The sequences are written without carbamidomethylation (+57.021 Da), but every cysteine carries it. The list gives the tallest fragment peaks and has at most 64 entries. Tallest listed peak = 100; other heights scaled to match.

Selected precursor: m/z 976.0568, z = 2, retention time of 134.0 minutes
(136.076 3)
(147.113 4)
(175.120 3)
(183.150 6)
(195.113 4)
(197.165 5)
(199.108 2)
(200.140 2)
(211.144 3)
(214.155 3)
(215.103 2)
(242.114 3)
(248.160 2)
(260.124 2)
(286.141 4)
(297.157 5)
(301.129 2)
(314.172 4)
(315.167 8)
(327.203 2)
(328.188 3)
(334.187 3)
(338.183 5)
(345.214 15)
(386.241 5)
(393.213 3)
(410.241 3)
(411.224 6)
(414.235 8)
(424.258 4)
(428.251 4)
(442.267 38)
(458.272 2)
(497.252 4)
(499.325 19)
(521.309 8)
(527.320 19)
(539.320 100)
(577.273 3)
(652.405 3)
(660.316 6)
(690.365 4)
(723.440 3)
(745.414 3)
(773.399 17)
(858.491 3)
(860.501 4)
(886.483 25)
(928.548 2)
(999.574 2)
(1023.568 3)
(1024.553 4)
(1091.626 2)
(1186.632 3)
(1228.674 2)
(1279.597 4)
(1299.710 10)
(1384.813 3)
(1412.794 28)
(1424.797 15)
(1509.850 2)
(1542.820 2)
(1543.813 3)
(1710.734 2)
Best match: KADVIPVHYYLIPPPTK - very strong
Modifications: none; Monoisotopic mass: 1950.0979 Da; Precursor error: +0.6 ppm; Bonds covered: 14 of 16; Protein: Tripeptidyl-peptidase 2 (TPP2, P29144); Position in protein: 983-999; Order not fixed by the main ion series: K1-A2, P6-V7
Peaks accounted for: y5 at 539.32, y4 at 442.27, b12 at 1412.79, b5 at 527.32, a5 at 499.33, internal PVHYYL at 773.40, y12 at 1424.80, y3 at 345.21, b11 at 1299.71, b4 at 414.24, b3 at 315.17, y5-H2O at 521.31, internal IP-CO at 183.15, internal PVHYY at 660.32, b3-H2O at 297.16, a4 at 386.24, y1 at 147.11, internal ADV at 286.14, b8 at 860.50, internal PP at 195.11, y4-H2O at 424.26, internal PVHY at 497.25, b7 at 723.44, b10 at 1186.63, imm. Y at 136.08, b9 at 1023.57, internal IP at 211.14, internal PVH at 334.19, internal PPPT at 393.21, y6 at 652.41, y3-NH3 at 328.19, internal PT at 199.11, y3-H2O at 327.20, y10 at 1228.67, y2 at 248.16, y8 at 928.55, internal HY at 301.13, b13 at 1509.85, internal DV at 215.10, b2 at 200.14

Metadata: The material is from Homo sapiens. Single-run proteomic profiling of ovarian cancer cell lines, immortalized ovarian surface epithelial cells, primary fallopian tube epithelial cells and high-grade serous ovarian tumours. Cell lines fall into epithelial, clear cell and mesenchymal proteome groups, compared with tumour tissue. Sample details: material: cell line; strain: OVCAR5. The protease used was trypsin. The data were collected using HCD fragmentation.